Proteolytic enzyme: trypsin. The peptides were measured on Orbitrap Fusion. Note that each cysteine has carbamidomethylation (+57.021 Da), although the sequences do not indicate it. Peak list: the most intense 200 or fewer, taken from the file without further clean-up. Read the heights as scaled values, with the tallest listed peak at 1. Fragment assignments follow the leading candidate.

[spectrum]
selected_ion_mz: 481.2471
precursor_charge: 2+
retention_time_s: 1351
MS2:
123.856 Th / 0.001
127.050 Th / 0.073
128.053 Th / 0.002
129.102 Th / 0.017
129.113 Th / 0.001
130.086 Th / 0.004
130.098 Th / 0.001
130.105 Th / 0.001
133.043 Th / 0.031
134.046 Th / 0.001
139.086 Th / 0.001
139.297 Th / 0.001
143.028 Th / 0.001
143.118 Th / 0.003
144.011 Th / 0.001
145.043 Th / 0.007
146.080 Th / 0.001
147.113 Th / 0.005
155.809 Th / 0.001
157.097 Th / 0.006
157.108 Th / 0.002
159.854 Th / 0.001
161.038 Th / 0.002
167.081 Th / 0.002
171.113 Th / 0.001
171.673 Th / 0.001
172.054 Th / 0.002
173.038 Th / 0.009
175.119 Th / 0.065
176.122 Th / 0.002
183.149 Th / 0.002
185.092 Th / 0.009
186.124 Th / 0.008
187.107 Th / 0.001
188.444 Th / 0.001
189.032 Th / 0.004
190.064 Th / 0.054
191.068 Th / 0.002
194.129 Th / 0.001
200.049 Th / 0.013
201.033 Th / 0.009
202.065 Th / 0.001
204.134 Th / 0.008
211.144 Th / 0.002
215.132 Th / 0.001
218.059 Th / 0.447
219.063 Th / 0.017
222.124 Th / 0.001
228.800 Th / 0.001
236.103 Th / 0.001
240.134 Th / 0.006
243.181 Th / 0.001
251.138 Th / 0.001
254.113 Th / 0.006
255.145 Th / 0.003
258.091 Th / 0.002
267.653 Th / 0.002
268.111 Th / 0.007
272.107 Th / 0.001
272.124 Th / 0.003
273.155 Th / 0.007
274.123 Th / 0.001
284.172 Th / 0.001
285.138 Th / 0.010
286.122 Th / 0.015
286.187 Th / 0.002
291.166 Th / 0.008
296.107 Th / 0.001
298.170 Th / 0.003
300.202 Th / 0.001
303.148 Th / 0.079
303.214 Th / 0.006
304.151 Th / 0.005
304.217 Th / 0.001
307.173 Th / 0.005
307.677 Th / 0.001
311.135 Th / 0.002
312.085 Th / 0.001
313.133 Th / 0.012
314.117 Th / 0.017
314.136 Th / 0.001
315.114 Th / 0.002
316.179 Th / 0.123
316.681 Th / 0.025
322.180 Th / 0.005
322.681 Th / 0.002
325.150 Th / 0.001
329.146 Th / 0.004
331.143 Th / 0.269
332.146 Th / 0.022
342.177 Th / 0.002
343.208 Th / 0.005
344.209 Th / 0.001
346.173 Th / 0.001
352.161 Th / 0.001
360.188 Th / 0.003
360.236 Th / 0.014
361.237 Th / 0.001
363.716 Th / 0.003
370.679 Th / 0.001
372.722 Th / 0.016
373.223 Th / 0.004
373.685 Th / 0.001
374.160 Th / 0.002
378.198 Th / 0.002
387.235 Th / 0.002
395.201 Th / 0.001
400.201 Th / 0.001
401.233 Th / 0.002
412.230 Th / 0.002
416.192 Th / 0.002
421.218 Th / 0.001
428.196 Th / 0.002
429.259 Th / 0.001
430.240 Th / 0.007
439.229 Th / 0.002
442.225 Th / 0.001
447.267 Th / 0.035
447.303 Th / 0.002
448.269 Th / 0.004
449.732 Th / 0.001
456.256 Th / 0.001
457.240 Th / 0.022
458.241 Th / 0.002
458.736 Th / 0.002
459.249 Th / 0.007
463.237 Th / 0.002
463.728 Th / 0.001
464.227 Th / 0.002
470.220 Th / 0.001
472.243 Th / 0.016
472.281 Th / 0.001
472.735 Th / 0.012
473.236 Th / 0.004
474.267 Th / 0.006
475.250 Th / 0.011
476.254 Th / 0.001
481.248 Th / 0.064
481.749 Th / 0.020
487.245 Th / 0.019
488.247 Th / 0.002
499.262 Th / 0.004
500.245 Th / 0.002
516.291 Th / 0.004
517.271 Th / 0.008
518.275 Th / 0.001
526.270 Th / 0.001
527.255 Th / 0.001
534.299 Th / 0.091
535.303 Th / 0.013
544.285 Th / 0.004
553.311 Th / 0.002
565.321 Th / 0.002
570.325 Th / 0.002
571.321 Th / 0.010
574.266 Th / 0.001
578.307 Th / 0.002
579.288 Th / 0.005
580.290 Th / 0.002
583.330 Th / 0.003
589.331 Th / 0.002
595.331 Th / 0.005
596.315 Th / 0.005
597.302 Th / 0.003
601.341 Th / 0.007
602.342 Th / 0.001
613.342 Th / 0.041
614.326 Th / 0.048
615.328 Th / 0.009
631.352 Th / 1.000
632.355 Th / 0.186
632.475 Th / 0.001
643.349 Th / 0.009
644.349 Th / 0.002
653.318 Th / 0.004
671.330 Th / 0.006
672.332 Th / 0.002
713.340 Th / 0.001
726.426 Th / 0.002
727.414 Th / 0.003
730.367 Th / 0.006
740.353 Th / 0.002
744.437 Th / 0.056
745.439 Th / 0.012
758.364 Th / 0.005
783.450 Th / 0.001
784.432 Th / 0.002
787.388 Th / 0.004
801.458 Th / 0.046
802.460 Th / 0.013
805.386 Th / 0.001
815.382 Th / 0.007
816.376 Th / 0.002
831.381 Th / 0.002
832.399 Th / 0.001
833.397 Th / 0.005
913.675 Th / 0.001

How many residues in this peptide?
It contains 9 residues.

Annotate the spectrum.
y1 at 175.119, y2 at 303.214, y3 at 360.236, y4 at 447.267, y5 at 534.299, y5++ at 267.653, y6 at 631.352, y6++ at 316.179, y7 at 744.437, y7++ at 372.722, y8 at 801.458, y8++ at 401.233, b2 at 218.059, b3 at 331.143, b4 at 428.196, y1-H2O at 157.108, y2-NH3 at 286.187, y3-NH3 at 343.208, y4-H2O at 429.259, y4-NH3 at 430.240, y4-H2O++ at 215.132, y5-H2O at 516.291, y5-NH3 at 517.271, y6-H2O at 613.342, y6-NH3 at 614.326, y6-H2O++ at 307.173, y7-H2O at 726.426, y7-NH3 at 727.414, y7-H2O++ at 363.716, y8-H2O at 783.450, y8-NH3 at 784.432, b2-H2O at 200.049, b3-H2O at 313.133, a1 at 133.043, a2 at 190.064, a3 at 303.148, a4 at 400.201, precursor-H2O++ at 472.243, precursor-NH3++ at 472.735, precursor++ at 481.248, internal GL-CO at 143.118, internal PS-CO at 157.097, internal PS-H2O at 167.081, internal GL at 171.113, internal LP-CO at 183.149, internal PS at 185.092, internal GK at 186.124, internal LP at 211.144, internal PSS-H2O at 254.113, internal SGK-H2O at 255.145, internal PSS at 272.124, internal SGK at 273.155, internal PSSG at 329.146, internal SSGK at 360.188, internal PSSGK at 457.240, Imm-R at 129.113, a1 13C at 134.046, y1 13C at 176.122, a2 13C at 191.068, b2 13C at 219.063, a3 13C at 304.151, y2 13C at 304.217, y6-H2O++ 13C at 307.677, b3-H2O 13C at 314.136, y6++ 13C at 316.681, b3 13C at 332.146, y3-NH3 13C at 344.209, y3 13C at 361.237, y7++ 13C at 373.223, y4 13C at 448.269, internal PSSGK 13C at 458.241, precursor-NH3++ 13C at 473.236, precursor++ 13C at 481.749, y5-NH3 13C at 518.275, y5 13C at 535.303, y6-NH3 13C at 615.328, y6 13C at 632.355, y7 13C at 745.439, y8 13C at 802.460

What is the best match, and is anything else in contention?
CGLPSSGKR
Probability correct: 0.99

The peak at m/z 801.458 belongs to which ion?
Assignment for m/z 801.458: y8, i.e. the last 8 residues (GLPSSGKR), charge 1+.

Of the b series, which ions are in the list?
b2, b3 and b4.